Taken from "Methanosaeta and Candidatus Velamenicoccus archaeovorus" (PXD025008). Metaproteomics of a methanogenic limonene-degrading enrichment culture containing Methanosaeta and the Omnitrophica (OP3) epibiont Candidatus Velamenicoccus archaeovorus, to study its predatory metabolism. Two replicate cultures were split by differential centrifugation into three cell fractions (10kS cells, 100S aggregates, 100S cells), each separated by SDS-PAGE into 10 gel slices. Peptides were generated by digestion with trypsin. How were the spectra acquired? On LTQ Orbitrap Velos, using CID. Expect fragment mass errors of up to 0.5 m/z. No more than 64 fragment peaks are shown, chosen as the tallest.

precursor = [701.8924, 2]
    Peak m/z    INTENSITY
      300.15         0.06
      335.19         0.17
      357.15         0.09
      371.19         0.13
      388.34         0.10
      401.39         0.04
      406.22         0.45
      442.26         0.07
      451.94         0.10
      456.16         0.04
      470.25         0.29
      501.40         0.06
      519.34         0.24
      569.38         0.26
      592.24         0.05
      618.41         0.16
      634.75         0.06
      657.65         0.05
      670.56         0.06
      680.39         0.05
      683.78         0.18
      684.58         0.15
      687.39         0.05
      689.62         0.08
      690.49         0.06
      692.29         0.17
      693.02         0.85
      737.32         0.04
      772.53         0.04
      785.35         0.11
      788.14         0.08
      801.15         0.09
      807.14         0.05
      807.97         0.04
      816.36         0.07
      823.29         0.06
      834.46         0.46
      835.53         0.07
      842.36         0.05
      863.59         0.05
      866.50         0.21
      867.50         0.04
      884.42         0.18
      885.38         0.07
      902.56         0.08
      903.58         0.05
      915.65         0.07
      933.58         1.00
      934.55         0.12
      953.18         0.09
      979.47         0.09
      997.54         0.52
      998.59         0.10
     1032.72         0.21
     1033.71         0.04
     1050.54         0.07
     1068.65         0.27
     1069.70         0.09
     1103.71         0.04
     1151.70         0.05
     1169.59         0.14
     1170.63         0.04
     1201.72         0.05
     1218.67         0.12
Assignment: ALDAVVESVLATSK (0.99)
Theoretical neutral mass: 1401.7715 Da; Precursor mass error: -0.9 ppm; Backbone bonds with an ion: 10 of 13; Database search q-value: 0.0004; Precursor neutral mass: 1401.770 Da; Stretches of unproven order: A1-L2, E7-S8, S13-K14
Assignments: 933.58 (y9), 693.02 (p-H2O++), 997.54 (b10), 834.46 (y8), 406.22 (y4), 470.25 (b5), 1068.65 (b11), 569.38 (b6), 519.34 (y5), 1032.72 (y10), 866.50 (b9-H2O), 884.42 (b9), 335.19 (y3), 618.41 (y6), 1169.59 (b12), 371.19 (b4), 934.55 (y9 isotope), 1218.67 (y12), 785.35 (b8), 998.59 (b10 isotope), 979.47 (b10-H2O), 1069.70 (b11 isotope), 1050.54 (b11-H2O), 835.53 (y8 isotope), 816.36 (y8-H2O), 442.26 (a5), 885.38 (b9 isotope), 915.65 (y9-H2O), 300.15 (b3), 501.40 (y5-H2O), 1201.72 (y12-NH3), 687.39 (y7-H2O), 680.39 (b7-H2O), 1151.70 (b12-H2O), 867.50 (b9-H2O isotope), 1103.71 (y11), 1170.63 (b12 isotope), 1033.71 (y10 isotope)